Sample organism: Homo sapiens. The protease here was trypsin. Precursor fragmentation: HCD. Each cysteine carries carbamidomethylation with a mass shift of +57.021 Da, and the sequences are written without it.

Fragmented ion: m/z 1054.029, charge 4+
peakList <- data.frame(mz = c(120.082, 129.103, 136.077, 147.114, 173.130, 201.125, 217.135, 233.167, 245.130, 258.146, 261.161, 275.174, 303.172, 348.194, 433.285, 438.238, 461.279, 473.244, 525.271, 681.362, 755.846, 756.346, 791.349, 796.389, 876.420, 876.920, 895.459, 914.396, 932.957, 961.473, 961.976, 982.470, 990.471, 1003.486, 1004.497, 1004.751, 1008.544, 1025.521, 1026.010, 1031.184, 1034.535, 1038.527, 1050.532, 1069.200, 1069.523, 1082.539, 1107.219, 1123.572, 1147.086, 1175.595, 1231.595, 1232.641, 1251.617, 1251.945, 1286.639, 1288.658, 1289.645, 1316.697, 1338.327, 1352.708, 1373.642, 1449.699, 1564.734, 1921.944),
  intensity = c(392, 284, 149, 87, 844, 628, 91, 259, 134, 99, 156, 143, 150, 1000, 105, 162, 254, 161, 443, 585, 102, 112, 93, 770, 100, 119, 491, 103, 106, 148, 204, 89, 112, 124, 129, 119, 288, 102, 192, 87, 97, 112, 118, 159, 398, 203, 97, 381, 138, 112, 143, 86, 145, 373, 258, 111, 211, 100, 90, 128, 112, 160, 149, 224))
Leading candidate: SIFIFDEM[Oxidation]DKMHAGLIDAIKPFLDYYDLVDGVSYQK
Certainty: 60%
Lower-ranked matches: SIFIFDEMDKM[Oxidation]HAGLIDAIKPFLDYYDLVDGVSYQK (40%)
Source protein: Torsin-1A (TOR1A, O14656)
Precursor neutral mass: 4212.087 Da
Fragment annotation, taking the likeliest candidate:
348.194,b3
173.130,a2
796.389,y7
201.125,b2
681.362,y6
895.459,y8
525.271,y4
120.082,imm(F)
1123.572,y10
1251.945,y32³⁺ 13C
1008.544,y9
129.103,y1-H2O
233.167,internal IF-CO
1286.639,y11
461.279,b4
1921.944,y16
961.976,y16²⁺ 13C
1082.539,b19²⁺
438.238,y3
473.244,internal PFLD
1449.699,y12
261.161,internal IF
1564.734,y13
136.077,imm(Y)
961.473,y16²⁺
1251.617,y32³⁺
275.174,y2
245.130,internal PF
876.920,b15²⁺ 13C
756.346,b12²⁺ 13C
990.471,b17²⁺
932.957,b16²⁺
433.285,a4
755.846,b12²⁺
1025.521,y17²⁺
1316.697,y23²⁺
876.420,b15²⁺
258.146,y2-NH3
217.135,internal PF-CO
1338.327,y34³⁺
147.114,y1